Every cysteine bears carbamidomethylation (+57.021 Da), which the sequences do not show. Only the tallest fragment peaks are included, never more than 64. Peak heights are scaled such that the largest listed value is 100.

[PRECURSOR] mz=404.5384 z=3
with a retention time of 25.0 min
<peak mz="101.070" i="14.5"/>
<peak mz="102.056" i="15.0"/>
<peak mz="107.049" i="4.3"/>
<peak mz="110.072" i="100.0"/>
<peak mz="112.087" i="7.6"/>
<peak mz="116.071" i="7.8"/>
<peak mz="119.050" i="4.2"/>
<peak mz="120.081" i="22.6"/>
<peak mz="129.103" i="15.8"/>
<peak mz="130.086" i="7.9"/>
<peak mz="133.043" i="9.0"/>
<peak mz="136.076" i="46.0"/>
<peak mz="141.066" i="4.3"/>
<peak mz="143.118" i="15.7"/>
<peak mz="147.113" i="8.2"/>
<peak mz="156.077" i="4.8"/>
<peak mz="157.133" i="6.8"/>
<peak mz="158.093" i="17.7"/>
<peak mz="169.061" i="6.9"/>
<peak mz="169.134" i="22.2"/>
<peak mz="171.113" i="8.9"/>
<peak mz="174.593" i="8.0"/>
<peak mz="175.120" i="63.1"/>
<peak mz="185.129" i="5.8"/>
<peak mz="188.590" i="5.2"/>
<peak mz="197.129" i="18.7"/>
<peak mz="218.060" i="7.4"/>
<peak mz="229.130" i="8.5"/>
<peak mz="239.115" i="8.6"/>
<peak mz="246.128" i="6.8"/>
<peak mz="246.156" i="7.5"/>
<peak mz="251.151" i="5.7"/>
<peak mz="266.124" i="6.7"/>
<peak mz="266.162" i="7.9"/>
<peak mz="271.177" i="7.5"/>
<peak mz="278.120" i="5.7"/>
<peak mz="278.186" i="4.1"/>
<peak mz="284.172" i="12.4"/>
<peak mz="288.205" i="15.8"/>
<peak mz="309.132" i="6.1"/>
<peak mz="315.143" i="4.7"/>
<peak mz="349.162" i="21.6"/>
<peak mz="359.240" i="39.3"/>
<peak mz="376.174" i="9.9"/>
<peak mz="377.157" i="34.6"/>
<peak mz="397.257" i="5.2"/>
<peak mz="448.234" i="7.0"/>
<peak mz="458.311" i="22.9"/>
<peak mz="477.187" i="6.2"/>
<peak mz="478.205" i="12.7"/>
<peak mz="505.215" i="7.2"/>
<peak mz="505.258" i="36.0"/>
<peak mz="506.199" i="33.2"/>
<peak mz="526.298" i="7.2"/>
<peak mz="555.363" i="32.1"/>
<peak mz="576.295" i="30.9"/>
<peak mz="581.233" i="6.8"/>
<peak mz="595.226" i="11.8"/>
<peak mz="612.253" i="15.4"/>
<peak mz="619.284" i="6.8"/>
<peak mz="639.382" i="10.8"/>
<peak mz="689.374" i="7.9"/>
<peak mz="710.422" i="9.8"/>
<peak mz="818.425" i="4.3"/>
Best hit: QGAHELAGCLR
Match confidence: 99%
Other contenders: none found
Modified residues: only the fixed ones | Molecular formula: C49H82N18O16S | Monoisotopic mass: 1210.5877 Da | Intensity explained: 51% | Bonds covered: 7 of 10 | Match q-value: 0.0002 | Order not fixed by the main ion series: Q1-H4
Peak labels: a1 (101.070) | Imm-E (102.056) | Imm-H (110.072) | Imm-R-17 (112.087) | Imm-C(cam) (133.043) | internal LA-28 (157.133) | a2 (158.093) | b2-17 (169.061) | y1 (175.120) | internal LA (185.129) | b4-18(2+) (188.590) | internal GC (218.060) | a3 (229.130) | b3-18 (239.115) | internal GAH (266.124) | y2-17 (271.177) | y2 (288.205) | b4-18 (376.174) | b4-17 (377.157) | y3 (448.234) | b5-18 (505.215) | y4 (505.258) | b5-17 (506.199) | y5 (576.295) | b6-17 (619.284) | y6 (689.374) | y7 (818.425)
Probable second peptide in the scan: GNHQGYPVIAR/3 at m/z 404.55, with y2 (246.156) | b3 (309.132) | y3 (359.240) | y4 (458.311) | y5 (555.363)

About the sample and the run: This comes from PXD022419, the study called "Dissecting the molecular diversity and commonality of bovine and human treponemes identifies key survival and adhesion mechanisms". Sample conditions: material: cell pellet. Protease: trypsin. MS used: Q Exactive.